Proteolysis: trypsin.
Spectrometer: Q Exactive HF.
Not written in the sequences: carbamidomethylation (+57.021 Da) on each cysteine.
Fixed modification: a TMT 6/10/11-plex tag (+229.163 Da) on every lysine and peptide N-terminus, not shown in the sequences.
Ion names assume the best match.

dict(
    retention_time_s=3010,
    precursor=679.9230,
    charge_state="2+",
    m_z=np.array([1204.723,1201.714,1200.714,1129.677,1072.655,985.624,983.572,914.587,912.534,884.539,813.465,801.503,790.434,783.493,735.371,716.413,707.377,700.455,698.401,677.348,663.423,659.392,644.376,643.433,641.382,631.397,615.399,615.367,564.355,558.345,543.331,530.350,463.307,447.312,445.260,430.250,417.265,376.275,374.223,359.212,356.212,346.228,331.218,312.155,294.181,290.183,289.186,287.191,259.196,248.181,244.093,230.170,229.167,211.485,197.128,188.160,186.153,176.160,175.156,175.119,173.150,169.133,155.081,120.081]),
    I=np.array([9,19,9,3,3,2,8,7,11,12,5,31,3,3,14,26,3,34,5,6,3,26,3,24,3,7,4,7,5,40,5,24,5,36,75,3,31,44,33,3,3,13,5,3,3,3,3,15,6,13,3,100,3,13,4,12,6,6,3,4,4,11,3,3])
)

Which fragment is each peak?
376.275  y1
447.312  y2
643.433  y4
700.455  y5
801.503  y6
914.587  y7
985.624  y8
1072.655  y9
287.191  b1
374.223  b2
445.260  b3
558.345  b4
659.392  b5
716.413  b6
813.465  b7
912.534  b8
983.572  b9
783.493  y6-H2O
356.212  b2-H2O
641.382  b5-H2O
698.401  b6-H2O
259.196  a1
346.228  a2
417.265  a3
530.350  a4
631.397  a5
884.539  a8
155.081  int GP
169.133  int PV-CO
197.128  int PV
230.170  cleaved tag

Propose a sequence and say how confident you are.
{"GSAITGPVAK": "99%"}

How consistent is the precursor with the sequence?
Referenced to the computed m/z of 679.9240, the error is -1.5 ppm.

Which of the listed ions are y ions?
y1, y2, y4, y5, y6, y7, y8 and y9.

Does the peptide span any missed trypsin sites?
The peptide contains none.